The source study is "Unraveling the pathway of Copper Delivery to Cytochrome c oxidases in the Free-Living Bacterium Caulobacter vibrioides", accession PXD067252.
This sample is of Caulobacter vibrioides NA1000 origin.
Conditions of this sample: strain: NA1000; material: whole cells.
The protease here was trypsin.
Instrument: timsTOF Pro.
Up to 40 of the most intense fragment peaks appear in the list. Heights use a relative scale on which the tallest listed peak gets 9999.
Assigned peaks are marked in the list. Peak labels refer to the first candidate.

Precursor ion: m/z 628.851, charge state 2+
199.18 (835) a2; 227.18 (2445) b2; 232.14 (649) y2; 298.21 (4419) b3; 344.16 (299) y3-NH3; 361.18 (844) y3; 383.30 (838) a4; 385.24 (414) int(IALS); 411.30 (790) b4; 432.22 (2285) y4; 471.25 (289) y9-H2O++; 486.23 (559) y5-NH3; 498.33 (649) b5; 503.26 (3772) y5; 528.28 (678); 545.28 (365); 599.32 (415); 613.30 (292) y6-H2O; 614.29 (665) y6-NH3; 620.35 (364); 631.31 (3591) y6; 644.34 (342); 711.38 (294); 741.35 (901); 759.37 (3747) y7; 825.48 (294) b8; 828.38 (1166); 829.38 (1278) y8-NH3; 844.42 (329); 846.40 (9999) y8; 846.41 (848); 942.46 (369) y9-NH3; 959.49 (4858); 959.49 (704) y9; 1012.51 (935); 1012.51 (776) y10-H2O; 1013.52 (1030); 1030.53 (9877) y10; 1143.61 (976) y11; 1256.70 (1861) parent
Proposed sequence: LIALSQQAAEGR - very high, 99%
Modifications: none
Chemical formula: C53H93N17O18
Theoretical neutral mass: 1255.6884 Da
Share of listed intensity explained: 81%
Bonds covered: 10 of 11
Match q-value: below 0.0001
Precursor neutral mass: 1255.687 Da
Stretches of unproven order: G11-R12